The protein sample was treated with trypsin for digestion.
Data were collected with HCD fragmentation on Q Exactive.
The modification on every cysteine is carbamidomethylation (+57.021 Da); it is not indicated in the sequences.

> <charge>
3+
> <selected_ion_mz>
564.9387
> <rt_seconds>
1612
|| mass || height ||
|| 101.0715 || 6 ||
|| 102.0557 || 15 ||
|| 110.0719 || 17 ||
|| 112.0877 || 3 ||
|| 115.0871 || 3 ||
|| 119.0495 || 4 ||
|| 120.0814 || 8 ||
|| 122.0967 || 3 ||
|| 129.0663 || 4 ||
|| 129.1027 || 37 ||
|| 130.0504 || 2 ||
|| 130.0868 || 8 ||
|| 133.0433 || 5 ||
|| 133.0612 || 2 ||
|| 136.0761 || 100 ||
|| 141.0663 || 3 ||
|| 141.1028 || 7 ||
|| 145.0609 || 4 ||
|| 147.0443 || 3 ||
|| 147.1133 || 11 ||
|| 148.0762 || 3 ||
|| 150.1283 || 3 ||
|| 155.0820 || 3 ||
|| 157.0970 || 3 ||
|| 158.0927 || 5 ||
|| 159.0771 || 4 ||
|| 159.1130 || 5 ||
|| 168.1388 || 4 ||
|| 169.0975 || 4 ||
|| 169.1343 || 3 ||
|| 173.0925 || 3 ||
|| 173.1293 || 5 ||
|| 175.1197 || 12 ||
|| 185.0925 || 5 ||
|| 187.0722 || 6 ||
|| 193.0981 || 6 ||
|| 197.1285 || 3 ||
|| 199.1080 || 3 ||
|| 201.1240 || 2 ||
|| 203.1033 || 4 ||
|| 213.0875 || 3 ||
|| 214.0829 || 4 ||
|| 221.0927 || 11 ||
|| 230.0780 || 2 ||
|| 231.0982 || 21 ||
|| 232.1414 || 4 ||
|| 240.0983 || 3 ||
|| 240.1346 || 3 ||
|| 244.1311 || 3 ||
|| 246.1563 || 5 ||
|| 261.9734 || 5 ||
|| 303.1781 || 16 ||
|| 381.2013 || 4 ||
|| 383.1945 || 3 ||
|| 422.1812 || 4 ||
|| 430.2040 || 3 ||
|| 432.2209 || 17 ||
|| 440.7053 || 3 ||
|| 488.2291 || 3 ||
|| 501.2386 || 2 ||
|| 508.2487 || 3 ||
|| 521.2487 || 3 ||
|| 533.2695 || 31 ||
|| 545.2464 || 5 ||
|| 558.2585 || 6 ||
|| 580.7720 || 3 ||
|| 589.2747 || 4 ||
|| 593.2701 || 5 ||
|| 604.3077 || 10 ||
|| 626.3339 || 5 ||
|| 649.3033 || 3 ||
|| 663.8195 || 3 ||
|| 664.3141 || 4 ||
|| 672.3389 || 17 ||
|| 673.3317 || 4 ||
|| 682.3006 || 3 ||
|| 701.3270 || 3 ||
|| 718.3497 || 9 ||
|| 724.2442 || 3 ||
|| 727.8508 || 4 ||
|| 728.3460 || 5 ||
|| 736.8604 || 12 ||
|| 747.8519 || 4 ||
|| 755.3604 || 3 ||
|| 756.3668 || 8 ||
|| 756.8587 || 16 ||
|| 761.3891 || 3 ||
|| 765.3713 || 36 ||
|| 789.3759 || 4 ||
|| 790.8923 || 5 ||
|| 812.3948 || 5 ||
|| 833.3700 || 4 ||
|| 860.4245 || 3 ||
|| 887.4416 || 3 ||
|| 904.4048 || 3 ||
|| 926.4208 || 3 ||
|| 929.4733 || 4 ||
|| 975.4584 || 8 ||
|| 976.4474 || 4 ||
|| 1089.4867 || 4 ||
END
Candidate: YGESRPVADNATEAGR - 99%
Modifications: none | Chemical formula: C69H109N23O27 | Precursor mass error: +4.7 ppm | Matched intensity: 61% | Measured neutral mass: 1691.794 Da | Termini: one end was not made by the enzyme | Stretches of unproven order: S4-R5, P6-A8
Matched peaks: internal-AG-CO = 101.0715; Imm-E = 102.0557; Imm-R-NH3 = 112.0877; internal-AG = 129.0663; Imm-Y = 136.0761; internal-AT-H2O = 155.0820; y1-NH3 = 158.0927; internal-GE-CO = 159.0771; internal-PV-CO = 169.1343; internal-AT = 173.0925; y1 = 175.1197; internal-GE = 187.0722; a2 = 193.0981; internal-PV = 197.1285; internal-TE-CO = 203.1033; internal-TE-H2O = 213.0875; b2 = 221.0927; internal-DN = 230.0780; internal-TE = 231.0982; y2 = 232.1414; y3 = 303.1781; internal-PVAD = 383.1945; internal-GESR = 430.2040; y4 = 432.2209; b9 2+ = 488.2291; y5 = 533.2695; b11 2+ = 580.7720; b5 = 593.2701; y6 = 604.3077; y13-NH3 2+ = 663.8195; y13 2+ = 672.3389; y7-NH3 = 701.3270; y7 = 718.3497; y14-H2O 2+ = 727.8508; y14-NH3 2+ = 728.3460; y14 2+ = 736.8604; y15-H2O 2+ = 756.3668; y15-NH3 2+ = 756.8587; y15 2+ = 765.3713; y8 = 833.3700; b8 = 860.4245; b9 = 975.4584